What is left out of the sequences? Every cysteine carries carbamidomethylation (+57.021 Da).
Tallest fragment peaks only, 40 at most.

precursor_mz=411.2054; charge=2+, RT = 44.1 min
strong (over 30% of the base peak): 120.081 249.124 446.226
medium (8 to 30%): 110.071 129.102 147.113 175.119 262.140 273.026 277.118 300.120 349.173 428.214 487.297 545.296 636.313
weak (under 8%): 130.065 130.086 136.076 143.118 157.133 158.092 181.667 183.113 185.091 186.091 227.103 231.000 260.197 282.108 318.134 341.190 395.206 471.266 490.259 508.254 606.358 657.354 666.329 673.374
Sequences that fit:
- FEVPSDK | 99%
Modified residues: none
Mass error: -0.5 ppm
Share of listed intensity explained: 66%
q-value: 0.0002
Protein: Murein polymerase (ponA2, A0A5R1Z6W3)
Protein positions: 82-88
Protein's organism: Mycobacterium tuberculosis
Order taken from the database: F1-E2
Fragment assignments:
120.081 imm F
129.102 y_1-H2O+
130.086 y_1-NH3+
147.113 y_1+
185.091 int PS
249.124 a_2+
262.140 y_2+
277.118 b_2+
282.108 int PSD-H2O
300.120 int PSD
349.173 y_3+
428.214 y_4-H2O+
446.226 y_4+
545.296 y_5+

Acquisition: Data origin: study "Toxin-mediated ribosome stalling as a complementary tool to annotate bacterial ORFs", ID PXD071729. Source organism: Mycobacterium tuberculosis H37Rv. The protease used was trypsin. Tandem mass spectra were obtained on Orbitrap Eclipse.